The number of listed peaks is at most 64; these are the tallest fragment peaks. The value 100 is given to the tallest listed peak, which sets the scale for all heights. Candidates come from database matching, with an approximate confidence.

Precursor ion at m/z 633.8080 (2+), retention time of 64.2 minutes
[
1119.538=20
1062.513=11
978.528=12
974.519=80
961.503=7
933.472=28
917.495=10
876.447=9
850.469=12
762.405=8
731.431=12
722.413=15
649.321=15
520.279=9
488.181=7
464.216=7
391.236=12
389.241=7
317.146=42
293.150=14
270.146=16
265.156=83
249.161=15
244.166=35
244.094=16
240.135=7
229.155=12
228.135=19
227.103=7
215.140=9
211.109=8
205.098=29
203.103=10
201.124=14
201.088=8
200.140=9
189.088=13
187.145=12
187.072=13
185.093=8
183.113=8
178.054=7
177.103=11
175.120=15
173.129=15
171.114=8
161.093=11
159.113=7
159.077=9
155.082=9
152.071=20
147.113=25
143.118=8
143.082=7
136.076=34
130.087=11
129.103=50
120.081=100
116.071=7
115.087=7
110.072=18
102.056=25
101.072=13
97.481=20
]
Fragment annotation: 147.113 [y1 +K], 244.166 [y2 +P], 391.236 [y3 +F], 520.279 [y4 +E], 649.321 [y5 +E], 762.405 [y6 +L], 876.447 [y7 +N], 933.472 [y8 +G], 1062.513 [y9 +E], 1119.538 [y10 +G], 205.098 [b2 +FG], 129.103 [y1-H2O], 130.087 [y1-NH3], 488.181 [b5-NH3], 177.103 [a2], 244.094 [GEG internal], 102.056 [Imm-E], 120.081 [Imm-F]
Candidate: FGEGNLEEFPK - secure, 99%
PTMs: none
Theoretical neutral mass: 1265.5928 Da
Error: +6.8 ppm
Intensity explained: 37%
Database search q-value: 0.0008
Measured neutral mass: 1265.601 Da
Order not shown by the fragments: none

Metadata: Digest: trypsin. For these measurements the instrument was Q Exactive and fragmentation was done by HCD.